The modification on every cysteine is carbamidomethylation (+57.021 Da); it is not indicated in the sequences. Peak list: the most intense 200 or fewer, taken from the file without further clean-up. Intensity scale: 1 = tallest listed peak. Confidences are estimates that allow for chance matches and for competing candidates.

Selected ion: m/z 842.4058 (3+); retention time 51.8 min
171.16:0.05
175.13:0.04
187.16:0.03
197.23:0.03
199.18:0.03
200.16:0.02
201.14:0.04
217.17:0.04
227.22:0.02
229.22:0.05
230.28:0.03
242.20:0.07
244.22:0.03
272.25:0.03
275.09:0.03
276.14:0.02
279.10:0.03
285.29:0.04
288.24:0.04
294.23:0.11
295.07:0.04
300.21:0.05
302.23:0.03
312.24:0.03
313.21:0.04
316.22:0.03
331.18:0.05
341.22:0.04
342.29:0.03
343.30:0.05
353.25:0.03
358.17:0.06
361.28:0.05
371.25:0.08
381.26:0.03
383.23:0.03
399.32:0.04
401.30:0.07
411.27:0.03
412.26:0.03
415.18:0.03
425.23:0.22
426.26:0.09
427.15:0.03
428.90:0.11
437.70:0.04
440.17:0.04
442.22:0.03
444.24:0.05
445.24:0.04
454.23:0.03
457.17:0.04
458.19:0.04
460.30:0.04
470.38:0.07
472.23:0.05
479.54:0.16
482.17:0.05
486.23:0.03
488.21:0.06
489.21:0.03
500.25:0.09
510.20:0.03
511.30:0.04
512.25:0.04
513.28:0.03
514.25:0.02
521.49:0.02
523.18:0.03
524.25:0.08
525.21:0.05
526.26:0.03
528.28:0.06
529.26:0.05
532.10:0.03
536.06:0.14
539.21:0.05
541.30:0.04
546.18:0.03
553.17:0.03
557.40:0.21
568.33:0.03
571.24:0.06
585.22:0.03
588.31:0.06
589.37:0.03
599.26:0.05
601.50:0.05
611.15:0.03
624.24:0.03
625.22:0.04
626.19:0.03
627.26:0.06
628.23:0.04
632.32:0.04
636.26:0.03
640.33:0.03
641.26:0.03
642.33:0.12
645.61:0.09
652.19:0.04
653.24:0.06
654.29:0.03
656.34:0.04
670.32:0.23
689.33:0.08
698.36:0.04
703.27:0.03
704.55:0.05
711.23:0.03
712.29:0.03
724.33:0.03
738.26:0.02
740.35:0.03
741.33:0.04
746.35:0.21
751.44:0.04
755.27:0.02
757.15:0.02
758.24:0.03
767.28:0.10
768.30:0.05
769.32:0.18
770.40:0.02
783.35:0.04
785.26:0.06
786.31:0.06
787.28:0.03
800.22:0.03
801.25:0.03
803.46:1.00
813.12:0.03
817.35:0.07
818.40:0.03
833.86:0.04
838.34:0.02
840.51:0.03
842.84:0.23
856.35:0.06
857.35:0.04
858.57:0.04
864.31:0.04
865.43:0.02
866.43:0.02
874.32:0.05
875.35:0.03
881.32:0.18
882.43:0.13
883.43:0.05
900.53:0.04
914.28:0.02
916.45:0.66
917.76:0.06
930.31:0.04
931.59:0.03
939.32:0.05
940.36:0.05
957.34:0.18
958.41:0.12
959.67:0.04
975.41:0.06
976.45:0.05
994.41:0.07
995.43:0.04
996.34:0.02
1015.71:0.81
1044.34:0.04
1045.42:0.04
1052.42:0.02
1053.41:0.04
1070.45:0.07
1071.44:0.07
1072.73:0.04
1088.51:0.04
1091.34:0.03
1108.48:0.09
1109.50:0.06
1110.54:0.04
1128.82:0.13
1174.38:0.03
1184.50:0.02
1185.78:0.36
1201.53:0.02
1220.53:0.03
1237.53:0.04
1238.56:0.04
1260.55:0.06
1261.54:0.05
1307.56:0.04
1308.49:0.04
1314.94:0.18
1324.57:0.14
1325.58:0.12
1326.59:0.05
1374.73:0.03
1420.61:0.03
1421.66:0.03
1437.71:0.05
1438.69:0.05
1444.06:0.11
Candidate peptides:
1) VANCSLGTATIISENLNNEVMM[Oxidation]K	strong, 85%
2) VANCSLGTATIISENLNNEVM[Oxidation]MK	very weak, 10%
PTMs: oxidation on M22; Elemental formula: C103H177N29O38S3; Precursor error: -0.6 ppm; Matched intensity: 25%; Bond coverage: 14 of 22; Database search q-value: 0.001; From protein: Rab11 family-interacting protein 1 (RAB11FIP1, Q6WKZ4); Location: 1189-1211; Residues whose order the peaks leave open: V1-A2, N3-T8, A9-T10, M22-K23
Ions assigned, assuming the first:
- y2, 294.23
- y3, 425.23
- y4, 524.25
- y5, 653.24
- y6, 767.28
- y7, 881.32
- y8, 994.41
- y9, 1108.48
- y10, 1237.53
- y11, 1324.57
- y12, 1437.71
- b2, 171.16
- b8, 803.46
- b10, 975.41
- b11, 1088.51
- b10-H2O, 957.34
- b11-H2O^2+, 536.06
- y5 iso1, 654.29
- y6 iso1, 768.30
- y7 iso1, 882.43
- b10-H2O iso1, 958.41
- y8 iso1, 995.43
- y9 iso1, 1109.50
- y10 iso1, 1238.56
- y11 iso1, 1325.58
- y12 iso1, 1438.69

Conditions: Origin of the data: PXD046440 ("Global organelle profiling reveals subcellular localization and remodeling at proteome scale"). The study covers Homo sapiens and Human coronavirus OC43. Recorded for this sample: strain: HEK293; material: cells. Digestion was done with trypsin. Which instrument and fragmentation? Orbitrap Fusion Lumos and HCD. Expect fragment mass errors of up to 0.5 m/z.